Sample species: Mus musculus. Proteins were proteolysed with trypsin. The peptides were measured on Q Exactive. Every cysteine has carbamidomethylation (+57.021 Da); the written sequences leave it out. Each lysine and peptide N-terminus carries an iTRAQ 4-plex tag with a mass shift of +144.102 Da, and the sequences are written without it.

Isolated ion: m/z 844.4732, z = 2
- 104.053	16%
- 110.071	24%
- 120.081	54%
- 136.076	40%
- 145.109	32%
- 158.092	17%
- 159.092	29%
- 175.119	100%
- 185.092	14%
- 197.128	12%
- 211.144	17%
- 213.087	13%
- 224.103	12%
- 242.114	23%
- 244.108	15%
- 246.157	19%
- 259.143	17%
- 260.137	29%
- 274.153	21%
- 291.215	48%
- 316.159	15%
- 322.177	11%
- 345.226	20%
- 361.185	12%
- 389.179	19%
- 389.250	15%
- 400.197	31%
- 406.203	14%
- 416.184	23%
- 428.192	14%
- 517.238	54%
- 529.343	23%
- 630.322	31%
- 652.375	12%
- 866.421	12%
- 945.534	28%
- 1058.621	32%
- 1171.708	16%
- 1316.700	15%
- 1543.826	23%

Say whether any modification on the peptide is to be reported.
No, none to report.

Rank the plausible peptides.
DEQLLTNVLETLR - very strong

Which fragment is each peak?
- intact tag, 145.109
- y1-NH3, 158.092
- y1, 175.119
- b1, 260.137
- a2, 361.185
- b2, 389.179
- y3, 389.250
- b3, 517.238
- b4, 630.322
- y8, 945.534
- y9, 1058.621
- y10, 1171.708

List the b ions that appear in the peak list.
b1, b2, b3 and b4.

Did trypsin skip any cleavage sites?
No.